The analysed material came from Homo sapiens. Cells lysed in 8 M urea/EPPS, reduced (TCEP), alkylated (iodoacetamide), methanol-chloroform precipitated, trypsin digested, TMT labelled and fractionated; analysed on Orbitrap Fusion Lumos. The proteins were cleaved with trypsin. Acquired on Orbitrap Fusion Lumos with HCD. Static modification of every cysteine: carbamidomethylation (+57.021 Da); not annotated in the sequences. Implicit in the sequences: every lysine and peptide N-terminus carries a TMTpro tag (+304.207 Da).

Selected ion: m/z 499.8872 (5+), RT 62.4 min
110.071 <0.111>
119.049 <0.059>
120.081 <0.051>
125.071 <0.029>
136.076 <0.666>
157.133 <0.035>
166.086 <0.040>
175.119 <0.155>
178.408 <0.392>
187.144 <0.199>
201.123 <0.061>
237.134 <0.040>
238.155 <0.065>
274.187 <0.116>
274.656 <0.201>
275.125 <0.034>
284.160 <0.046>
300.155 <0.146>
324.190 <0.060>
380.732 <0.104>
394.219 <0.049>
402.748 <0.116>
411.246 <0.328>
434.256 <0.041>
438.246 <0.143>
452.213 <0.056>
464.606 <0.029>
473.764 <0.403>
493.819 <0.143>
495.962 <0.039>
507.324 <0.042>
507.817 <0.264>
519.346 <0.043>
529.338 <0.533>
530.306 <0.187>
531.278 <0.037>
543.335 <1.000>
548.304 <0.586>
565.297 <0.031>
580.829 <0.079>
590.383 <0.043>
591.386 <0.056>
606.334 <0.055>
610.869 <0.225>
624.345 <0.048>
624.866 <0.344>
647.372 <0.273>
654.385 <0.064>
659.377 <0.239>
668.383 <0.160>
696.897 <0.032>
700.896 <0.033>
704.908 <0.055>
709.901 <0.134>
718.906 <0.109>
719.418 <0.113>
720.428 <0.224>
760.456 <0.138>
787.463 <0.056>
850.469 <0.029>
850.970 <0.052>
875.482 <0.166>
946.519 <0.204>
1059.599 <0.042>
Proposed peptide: ETLRPLAYSTLADLVHHVR
Conf.: 99%
Other contenders: none found
PTMs: only the fixed ones; Formula: C106[13C]7H184N30[15N]2O31; Calculated mass: 2494.3981 Da; Precursor error: +0.6 ppm; Matched intensity: 70%; Bond coverage: 15 of 18; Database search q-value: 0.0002; Species: Homo sapiens; Neutral mass: 2494.400 Da; Order not fixed by the main ion series: T2-R4, P5-L6
Ions assigned: H immonium = 110.071, Y immonium = 136.076, y1 = 175.119, int(VH) = 237.134, y2 = 274.187, y4²⁺ = 274.656, int(HH) = 275.125, int(LAD) = 300.155, y5²⁺ = 324.190, y6²⁺ = 380.732, y3-NH3 = 394.219, b4²⁺ = 402.748, y3 = 411.246, b1 = 434.256, y7²⁺ = 438.246, y8²⁺ = 473.764, b6²⁺ = 507.817, y9²⁺ = 530.306, y4-NH3 = 531.278, b7²⁺ = 543.335, y4 = 548.304, y10²⁺ = 580.829, y11²⁺ = 624.345, b8²⁺ = 624.866, y5 = 647.372, b9-H2O²⁺ = 659.377, b9²⁺ = 668.383, b10-H2O²⁺ = 709.901, b10²⁺ = 718.906, y6 = 760.456, b4-NH3 = 787.463, y7 = 875.482, y8 = 946.519, y9 = 1059.599